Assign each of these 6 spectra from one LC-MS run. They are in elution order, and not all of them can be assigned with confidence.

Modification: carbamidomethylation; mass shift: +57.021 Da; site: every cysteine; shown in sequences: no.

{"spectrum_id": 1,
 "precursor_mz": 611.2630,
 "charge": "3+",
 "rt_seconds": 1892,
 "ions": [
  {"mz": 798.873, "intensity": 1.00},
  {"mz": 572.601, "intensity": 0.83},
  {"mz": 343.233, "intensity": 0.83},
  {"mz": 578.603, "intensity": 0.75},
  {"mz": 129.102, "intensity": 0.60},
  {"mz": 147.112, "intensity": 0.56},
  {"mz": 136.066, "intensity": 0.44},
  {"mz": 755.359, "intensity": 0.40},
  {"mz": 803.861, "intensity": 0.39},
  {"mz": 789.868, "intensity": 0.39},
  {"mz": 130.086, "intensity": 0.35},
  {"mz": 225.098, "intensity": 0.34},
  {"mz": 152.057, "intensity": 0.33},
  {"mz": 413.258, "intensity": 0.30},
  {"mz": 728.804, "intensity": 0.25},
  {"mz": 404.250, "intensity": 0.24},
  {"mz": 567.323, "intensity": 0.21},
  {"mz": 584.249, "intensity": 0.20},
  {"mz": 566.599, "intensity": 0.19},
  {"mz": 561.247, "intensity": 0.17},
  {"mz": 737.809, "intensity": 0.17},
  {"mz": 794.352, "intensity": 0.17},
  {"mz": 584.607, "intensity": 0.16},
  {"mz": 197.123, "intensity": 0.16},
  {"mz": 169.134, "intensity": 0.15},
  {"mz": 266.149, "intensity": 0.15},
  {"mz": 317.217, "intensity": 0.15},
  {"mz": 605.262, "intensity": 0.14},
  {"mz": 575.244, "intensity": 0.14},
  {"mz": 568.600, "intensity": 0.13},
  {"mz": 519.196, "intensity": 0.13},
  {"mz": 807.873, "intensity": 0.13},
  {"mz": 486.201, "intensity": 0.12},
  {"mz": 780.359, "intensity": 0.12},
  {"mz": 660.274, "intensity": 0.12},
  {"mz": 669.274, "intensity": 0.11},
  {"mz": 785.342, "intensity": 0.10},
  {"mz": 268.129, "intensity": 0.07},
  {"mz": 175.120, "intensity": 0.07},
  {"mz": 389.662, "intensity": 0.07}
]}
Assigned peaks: 147.112 [y1] | 317.217 [y3] | 404.250 [y4] | 225.098 [b2] | 129.102 [y1-18] | 130.086 [y1-17] | 755.359 [y14-98(2+)] | 798.873 [y15-98(2+)] | 584.249 [b11-98(2+)] | 737.809 [b14-98(2+)] | 794.352 [b15-98(2+)] | 578.603 [precursor-98(3+)] | 605.262 [precursor-18(3+)]
Peptide: HSGSDRSSFS[+79.9663]HYSGLK
P(correct): 35%
Could also be: HSGSDRSS[+79.9663]FSHYSGLK 20%; HSGS[+79.9663]DRSSFSHYSGLK 20%; HSGSDRS[+79.9663]SFSHYSGLK 15%
The doubt is over which residue is modified.

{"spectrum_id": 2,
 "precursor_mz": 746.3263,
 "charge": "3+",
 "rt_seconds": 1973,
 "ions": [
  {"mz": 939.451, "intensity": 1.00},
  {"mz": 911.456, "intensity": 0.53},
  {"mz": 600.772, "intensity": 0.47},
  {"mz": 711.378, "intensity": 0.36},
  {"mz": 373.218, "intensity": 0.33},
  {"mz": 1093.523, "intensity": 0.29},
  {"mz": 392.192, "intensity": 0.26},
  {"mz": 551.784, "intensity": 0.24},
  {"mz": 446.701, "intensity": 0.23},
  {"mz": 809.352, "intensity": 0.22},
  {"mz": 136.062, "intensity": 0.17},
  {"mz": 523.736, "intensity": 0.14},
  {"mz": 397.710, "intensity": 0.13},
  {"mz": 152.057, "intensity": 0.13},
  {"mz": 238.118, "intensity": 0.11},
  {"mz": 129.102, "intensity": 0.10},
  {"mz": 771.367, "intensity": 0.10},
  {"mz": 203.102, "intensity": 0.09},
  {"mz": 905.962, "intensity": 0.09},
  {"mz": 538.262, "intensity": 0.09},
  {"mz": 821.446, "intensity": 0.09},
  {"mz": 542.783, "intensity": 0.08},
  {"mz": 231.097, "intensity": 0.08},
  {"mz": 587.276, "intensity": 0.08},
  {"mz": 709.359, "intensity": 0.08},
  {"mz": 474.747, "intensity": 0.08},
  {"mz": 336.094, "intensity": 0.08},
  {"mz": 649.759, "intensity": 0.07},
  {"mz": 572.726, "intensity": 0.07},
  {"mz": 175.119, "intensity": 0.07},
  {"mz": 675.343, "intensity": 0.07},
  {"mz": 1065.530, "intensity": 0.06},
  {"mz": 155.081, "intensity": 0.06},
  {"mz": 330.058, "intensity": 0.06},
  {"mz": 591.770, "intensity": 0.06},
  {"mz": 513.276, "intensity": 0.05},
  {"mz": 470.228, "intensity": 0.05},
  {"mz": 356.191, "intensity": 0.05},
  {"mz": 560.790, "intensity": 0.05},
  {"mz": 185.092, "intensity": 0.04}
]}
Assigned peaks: 175.119 [y1] | 373.218 [y3] | 809.352 [y7] | 572.726 [y10(2+)] | 649.759 [y12(2+)] | 231.097 [b2] | 587.276 [b5] | 771.367 [b7] | 939.451 [b9] | 470.228 [b9(2+)] | 1093.523 [b11] | 356.191 [y3-17] | 513.276 [y5-98] | 711.378 [y7-98] | 446.701 [y8-98(2+)] | 523.736 [y10-98(2+)] | 600.772 [y12-98(2+)] | 538.262 [b11-18(2+)] | 203.102 [a2] | 911.456 [a9] | 1065.530 [a11] | 155.081 [internal PG] | 185.092 [internal PS] | 336.094 [internal PGT[+79.9663]]
Peptide: TEEARPSPAPGPGT[+79.9663]PTGT[+79.9663]PTR
P(correct): 95%
Could also be: TEEARPSPAPGPGT[+79.9663]PT[+79.9663]GTPTR 5%
The doubt is over which residue is modified.
Intensity explained: 72%

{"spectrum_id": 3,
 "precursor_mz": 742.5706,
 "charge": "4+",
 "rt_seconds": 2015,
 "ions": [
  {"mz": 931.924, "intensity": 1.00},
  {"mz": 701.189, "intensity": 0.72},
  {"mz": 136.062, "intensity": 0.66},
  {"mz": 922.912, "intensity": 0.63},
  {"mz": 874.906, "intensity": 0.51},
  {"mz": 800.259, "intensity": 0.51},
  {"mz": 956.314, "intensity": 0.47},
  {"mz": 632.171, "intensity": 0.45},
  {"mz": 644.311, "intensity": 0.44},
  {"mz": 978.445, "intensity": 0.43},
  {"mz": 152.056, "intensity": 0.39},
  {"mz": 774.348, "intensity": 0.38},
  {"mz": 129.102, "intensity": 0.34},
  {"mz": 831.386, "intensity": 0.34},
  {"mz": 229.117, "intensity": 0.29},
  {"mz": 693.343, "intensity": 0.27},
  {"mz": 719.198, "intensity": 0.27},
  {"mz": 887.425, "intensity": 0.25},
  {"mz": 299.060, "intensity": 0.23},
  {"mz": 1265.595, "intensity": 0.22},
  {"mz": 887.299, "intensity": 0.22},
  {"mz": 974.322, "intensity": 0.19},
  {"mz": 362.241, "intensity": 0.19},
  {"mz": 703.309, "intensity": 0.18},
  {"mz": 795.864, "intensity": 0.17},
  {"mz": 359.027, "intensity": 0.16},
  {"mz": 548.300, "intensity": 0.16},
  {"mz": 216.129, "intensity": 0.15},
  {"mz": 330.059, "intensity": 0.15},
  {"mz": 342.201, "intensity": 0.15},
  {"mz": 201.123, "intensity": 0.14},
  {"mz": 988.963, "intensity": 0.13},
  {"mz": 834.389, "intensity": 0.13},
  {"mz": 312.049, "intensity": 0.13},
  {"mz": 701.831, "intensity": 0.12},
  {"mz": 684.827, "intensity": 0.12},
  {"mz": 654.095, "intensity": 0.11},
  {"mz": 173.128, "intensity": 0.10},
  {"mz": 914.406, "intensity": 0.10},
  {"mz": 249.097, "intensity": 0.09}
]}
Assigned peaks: 362.241 [y3] | 548.300 [y5] | 834.389 [y8] | 978.445 [y10] | 1265.595 [y13] | 701.831 [y14(2+)] | 795.864 [y16(2+)] | 831.386 [y17(2+)] | 874.906 [y18(2+)] | 931.924 [y19(2+)] | 249.097 [b2] | 632.171 [b5] | 719.198 [b6] | 129.102 [y1-18] | 922.912 [y19-18(2+)] | 701.189 [b6-18] | 800.259 [b7-18] | 887.299 [b8-18] | 974.322 [b9-18] | 173.128 [internal SI-28] | 201.123 [internal SI]
Peptide: [-17.0265]-QHS[+79.9663]SESVSSINSATSHSSIGSGNDADSKK
P(correct): 55%
Could also be: [-17.0265]-QHSS[+79.9663]ESVSSINSATSHSSIGSGNDADSKK 30%
The doubt is over which residue is modified.

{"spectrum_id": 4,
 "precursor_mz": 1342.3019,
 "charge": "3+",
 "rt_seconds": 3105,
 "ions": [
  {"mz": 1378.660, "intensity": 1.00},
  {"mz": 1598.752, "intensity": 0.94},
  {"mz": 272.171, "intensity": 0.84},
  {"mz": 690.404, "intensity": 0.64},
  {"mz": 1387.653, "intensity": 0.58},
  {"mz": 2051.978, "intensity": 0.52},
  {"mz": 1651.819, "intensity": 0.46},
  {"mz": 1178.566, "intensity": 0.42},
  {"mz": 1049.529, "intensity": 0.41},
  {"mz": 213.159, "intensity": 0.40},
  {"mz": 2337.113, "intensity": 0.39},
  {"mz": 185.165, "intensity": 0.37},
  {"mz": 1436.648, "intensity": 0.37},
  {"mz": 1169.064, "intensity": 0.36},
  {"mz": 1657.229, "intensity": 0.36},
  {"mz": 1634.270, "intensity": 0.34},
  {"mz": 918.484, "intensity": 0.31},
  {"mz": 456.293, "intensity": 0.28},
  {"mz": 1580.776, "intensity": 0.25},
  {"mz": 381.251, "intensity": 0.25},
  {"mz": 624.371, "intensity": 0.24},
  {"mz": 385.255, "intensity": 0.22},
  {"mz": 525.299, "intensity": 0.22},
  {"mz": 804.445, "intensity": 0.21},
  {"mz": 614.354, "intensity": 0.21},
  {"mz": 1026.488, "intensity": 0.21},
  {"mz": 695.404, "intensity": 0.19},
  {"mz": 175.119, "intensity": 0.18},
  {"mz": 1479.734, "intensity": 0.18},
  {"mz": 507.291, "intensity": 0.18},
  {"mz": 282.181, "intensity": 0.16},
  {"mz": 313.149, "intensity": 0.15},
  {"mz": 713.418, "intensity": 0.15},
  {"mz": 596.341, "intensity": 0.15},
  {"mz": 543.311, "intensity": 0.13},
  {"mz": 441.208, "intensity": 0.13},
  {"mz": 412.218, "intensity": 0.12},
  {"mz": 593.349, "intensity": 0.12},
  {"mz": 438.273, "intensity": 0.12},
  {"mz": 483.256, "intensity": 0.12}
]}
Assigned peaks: 175.119 [y1] | 272.171 [y2] | 385.255 [y3] | 456.293 [y4] | 593.349 [y5] | 690.404 [y6] | 804.445 [y7] | 918.484 [y8] | 1049.529 [y9] | 1178.566 [y10] | 1479.734 [y13] | 1580.776 [y14] | 1651.819 [y15] | 2051.978 [y19] | 1026.488 [y19(2+)] | 2337.113 [y22] | 1169.064 [y22(2+)] | 1436.648 [y27(2+)] | 213.159 [b2] | 543.311 [b6] | 713.418 [b8] | 1387.653 [y27-98(2+)] | 438.273 [b5-18] | 525.299 [b6-18] | 624.371 [b7-18] | 695.404 [b8-18] | 185.165 [a2] | 282.181 [internal AIP] | 441.208 [internal PGNTA]
Peptide: IVVGSSVAPGNTAPSPSS[+79.9663]PTSPTSDATTSLEMNNPHAIPR
P(correct): 45%
Could also be: IVVGSSVAPGNTAPS[+79.9663]PSSPTSPTSDATTSLEMNNPHAIPR 40%; IVVGSSVAPGNTAPSPS[+79.9663]SPTSPTSDATTSLEMNNPHAIPR 5%
The doubt is over which residue is modified.

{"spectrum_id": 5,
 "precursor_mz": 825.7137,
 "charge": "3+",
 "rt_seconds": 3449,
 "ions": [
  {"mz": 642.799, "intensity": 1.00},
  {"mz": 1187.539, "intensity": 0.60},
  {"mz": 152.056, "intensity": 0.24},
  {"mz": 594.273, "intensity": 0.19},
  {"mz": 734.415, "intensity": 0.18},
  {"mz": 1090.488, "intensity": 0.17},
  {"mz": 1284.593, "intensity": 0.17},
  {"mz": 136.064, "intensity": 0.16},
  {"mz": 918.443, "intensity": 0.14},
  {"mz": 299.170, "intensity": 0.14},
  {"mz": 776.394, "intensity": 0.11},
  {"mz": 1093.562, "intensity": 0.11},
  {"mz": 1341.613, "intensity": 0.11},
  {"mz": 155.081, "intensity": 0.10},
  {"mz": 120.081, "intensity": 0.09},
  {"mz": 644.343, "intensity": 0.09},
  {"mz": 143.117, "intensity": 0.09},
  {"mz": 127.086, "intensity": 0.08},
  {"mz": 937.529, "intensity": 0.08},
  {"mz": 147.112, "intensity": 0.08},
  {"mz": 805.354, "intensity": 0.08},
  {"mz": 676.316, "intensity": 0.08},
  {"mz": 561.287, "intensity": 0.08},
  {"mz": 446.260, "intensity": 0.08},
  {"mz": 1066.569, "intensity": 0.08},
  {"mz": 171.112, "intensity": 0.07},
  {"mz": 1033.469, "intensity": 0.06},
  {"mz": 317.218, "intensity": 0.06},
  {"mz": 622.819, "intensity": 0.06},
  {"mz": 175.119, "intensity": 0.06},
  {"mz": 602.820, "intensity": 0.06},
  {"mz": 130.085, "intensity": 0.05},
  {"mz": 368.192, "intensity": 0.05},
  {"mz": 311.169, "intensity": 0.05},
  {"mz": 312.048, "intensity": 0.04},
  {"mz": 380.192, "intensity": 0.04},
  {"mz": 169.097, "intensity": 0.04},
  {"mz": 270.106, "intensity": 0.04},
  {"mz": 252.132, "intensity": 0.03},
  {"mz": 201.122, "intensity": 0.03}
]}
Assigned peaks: 147.112 [y1] | 317.218 [y3] | 446.260 [y4] | 561.287 [y5] | 805.354 [y7] | 918.443 [y8] | 1033.469 [y9] | 1090.488 [y10] | 1187.539 [y11] | 594.273 [y11(2+)] | 1284.593 [y12] | 642.799 [y12(2+)] | 1341.613 [y13] | 171.112 [b2] | 299.170 [b3] | 130.085 [y1-17] | 734.415 [b8-98] | 1093.562 [b13-98] | 143.117 [a2] | 127.086 [internal PG-28] | 155.081 [internal PG] | 252.132 [internal GPP] | 270.106 [internal PGD] | 311.169 [internal PGVG]
Peptide: GIQLS[+79.9663]PGVGSSAGPPGDLEDDEGLK
P(correct): 90%
Intensity explained: 74% | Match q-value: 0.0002

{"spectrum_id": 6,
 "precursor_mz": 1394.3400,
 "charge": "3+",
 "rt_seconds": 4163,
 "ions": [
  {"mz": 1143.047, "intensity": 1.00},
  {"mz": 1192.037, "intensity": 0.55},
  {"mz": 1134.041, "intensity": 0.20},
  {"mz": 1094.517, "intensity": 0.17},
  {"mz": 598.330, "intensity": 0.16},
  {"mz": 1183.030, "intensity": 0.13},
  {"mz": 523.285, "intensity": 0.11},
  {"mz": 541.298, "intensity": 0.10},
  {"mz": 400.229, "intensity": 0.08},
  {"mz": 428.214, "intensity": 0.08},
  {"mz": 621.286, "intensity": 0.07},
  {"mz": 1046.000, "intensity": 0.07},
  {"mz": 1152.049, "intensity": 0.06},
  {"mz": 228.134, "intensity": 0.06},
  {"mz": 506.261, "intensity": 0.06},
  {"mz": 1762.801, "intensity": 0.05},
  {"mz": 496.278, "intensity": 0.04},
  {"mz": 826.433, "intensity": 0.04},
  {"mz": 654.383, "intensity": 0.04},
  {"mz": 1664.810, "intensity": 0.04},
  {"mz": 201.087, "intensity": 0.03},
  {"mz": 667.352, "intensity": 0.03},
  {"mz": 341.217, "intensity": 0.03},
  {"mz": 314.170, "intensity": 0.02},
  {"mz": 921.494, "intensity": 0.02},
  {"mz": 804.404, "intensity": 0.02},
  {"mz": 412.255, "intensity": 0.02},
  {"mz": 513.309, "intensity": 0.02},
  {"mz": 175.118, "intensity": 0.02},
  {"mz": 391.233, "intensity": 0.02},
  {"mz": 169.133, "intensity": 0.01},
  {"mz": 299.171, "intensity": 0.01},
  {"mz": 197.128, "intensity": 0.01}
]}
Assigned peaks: 175.118 [y1] | 400.229 [y3] | 598.330 [y5] | 1762.801 [y15] | 1192.037 [y21(2+)] | 201.087 [b2] | 314.170 [b3] | 428.214 [b4] | 541.298 [b5] | 654.383 [b6] | 826.433 [b8] | 667.352 [y6-98] | 804.404 [y7-98] | 1664.810 [y15-98] | 1046.000 [y19-98(2+)] | 1094.517 [y20-98(2+)] | 1143.047 [y21-98(2+)] | 1183.030 [y21-18(2+)] | 523.285 [b5-18] | 921.494 [b9-18] | 169.133 [internal PV-28] | 197.128 [internal PV] | 228.134 [internal LN] | 299.171 [internal ALN] | 341.217 [internal LNI] | 391.233 [internal PVPP] | 412.255 [internal ALNI] | 506.261 [internal PPPVD] | 621.286 [internal PPPVDD]
Peptide: EALNIIGDISTSTVSTPVPPPVDDTWLQSASSHS[+79.9663]PTPQR
P(correct): 85%
Intensity explained: 90%

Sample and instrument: Derived from Homo sapiens. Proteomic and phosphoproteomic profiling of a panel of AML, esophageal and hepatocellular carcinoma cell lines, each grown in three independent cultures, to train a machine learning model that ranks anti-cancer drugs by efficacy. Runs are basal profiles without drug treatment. Sample conditions: material: cancer cell line. Proteins were cut into peptides with trypsin. The experiment used Q Exactive Plus as its mass spectrometer.